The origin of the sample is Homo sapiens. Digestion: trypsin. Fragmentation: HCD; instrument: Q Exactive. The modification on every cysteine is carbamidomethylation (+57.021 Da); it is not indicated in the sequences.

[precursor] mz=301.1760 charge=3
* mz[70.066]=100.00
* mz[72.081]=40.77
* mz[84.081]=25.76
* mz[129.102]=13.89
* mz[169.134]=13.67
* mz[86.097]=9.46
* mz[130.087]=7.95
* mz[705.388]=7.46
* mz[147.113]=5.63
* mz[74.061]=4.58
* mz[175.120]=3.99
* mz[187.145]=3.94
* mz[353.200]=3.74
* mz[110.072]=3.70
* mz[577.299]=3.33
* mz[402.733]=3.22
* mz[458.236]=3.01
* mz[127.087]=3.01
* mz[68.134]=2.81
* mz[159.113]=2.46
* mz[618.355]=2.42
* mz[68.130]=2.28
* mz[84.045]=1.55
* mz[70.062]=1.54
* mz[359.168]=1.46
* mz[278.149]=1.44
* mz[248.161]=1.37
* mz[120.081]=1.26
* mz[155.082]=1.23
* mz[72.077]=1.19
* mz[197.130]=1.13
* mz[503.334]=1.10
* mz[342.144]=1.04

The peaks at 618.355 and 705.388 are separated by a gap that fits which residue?
Gap of 87.033 observed, consistent with residue mass 87.032 for serine (S).

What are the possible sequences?
PVSDRVTK, probability 0.99

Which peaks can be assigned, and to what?
- immonium P, 70.066
- immonium V, 72.081
- y1^2+, 74.061
- immonium K-17, 84.081
- y1-18, 129.102
- y1-17, 130.087
- y1, 147.113
- a2, 169.134
- b2, 197.130
- y2, 248.161
- b5^2+, 278.149
- y6^2+, 353.200
- int. SDR, 359.168
- y7^2+, 402.733
- int. VSDR, 458.236
- y4, 503.334
- y5, 618.355
- y6, 705.388

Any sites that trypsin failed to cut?
1 left uncut: after R5.